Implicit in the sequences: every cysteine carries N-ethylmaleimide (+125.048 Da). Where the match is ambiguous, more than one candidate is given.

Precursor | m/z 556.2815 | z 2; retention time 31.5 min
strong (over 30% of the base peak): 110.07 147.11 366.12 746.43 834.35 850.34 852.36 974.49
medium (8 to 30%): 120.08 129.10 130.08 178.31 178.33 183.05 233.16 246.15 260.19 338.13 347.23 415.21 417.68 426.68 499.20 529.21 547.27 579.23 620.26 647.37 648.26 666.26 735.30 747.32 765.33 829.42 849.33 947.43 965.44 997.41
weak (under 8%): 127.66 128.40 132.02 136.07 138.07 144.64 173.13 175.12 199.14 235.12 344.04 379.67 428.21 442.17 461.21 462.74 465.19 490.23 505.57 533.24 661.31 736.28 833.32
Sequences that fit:
- HCVNSVSIK (0.99)
Chemical formula: C47H78N14O15S | Intensity explained: 65% | Order taken from the database: none
Peaks accounted for:
110.07	immonium H
129.10	y1-H2O
130.08	y1-NH3
147.11	y1
260.19	y2
338.13	a2
347.23	y3
366.12	b2
417.68	b7-H2O^2+
426.68	b7^2+
442.17	int. CVN
465.19	b3
547.27	precursor-H2O^2+
579.23	b4
647.37	y6
648.26	b5-H2O
666.26	b5
746.43	y7
747.32	b6-H2O
765.33	b6
834.35	b7-H2O
852.36	b7
947.43	b8-H2O
965.44	b8
974.49	y8

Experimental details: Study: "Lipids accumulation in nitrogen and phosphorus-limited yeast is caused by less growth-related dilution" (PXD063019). Species listed for the study: Yarrowia lipolytica and Rhodotorula toruloides. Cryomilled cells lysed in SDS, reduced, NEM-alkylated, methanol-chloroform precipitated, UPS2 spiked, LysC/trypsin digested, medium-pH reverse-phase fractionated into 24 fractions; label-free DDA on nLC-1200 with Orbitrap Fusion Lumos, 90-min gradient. The sample: strain: IFO0880; material: cells; method: label-free data-dependent acquisition, Orbitrap Fusion Lumos. The peptides come from proteins digested with trypsin. Tandem mass spectra were obtained by HCD.